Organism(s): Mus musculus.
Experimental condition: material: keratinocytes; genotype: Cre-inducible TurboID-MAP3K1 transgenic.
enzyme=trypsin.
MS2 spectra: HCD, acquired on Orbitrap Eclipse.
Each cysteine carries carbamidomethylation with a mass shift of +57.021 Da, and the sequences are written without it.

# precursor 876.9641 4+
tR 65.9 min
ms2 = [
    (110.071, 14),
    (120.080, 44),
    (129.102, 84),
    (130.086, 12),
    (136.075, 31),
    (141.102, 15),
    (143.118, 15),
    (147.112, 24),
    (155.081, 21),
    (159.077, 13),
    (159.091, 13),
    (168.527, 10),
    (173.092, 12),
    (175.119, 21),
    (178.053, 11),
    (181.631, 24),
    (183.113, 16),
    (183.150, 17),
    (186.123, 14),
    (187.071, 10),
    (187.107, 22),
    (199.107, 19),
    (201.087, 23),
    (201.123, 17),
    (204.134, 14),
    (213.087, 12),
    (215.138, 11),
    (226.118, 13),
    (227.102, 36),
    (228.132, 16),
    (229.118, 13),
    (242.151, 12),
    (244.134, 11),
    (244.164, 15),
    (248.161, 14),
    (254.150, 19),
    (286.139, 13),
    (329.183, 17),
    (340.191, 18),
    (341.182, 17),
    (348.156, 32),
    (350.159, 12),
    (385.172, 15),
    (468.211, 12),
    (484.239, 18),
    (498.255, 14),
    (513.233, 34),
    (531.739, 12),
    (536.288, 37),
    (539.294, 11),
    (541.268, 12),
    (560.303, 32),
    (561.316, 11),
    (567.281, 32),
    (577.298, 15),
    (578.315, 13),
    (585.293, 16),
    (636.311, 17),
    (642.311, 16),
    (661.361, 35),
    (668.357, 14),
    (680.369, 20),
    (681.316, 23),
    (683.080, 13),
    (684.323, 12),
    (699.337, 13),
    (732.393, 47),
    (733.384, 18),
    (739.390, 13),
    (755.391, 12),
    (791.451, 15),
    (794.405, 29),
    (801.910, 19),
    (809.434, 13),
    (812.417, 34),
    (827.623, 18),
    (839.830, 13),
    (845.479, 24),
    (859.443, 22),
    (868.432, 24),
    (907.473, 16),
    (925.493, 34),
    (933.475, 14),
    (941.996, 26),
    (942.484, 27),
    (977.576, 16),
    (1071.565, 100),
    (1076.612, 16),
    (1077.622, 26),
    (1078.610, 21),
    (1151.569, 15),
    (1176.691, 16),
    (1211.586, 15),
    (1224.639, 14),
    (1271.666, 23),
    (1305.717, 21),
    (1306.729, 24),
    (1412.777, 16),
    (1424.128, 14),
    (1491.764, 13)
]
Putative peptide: GEGIGLDVALPTGEVTLPGVSGDVSLPEIATGGLEGK
Confidence in the match: 90%
Modified residues: none
Chemical formula: C153H254N38O55
Calculated mass: 3503.8247 Da
Share of listed intensity explained: 41%
Bonds covered: 13 of 36
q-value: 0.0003
Source protein: AHNAK nucleoprotein (Ahnak, E9Q616)
Species: Mus musculus
Stretches of unproven order: G1-E2, G3-D7, V8-A9, P11-L17, P18-V24, S25-L26, P27-E28, G32-E35
Fragment annotation:
129.102 → y1-H2O+
130.086 → y1-NH3+
147.112 → y1+
159.077 → a2+
186.123 → y2-H2O+
187.071 → b2+
187.107 → y2-NH3+
204.134 → y2+
228.132 → int(GIG)
254.150 → int(PGV)
286.139 → int(GLD)
329.183 → int(TGGL)
341.182 → int(PGVS)
385.172 → int(PTGE)
484.239 → int(PTGEV)
513.233 → int(PGVSGD)
536.288 → y11++
560.303 → y6+
642.311 → b7+
661.361 → y7+
732.393 → y8+
794.405 → b9-H2O+
812.417 → b9+
845.479 → y9+
907.473 → b10-H2O+
925.493 → b10+
933.475 → y20-NH3++
941.996 → y20++
1071.565 → y11+
1271.666 → y13+
1491.764 → b16-H2O+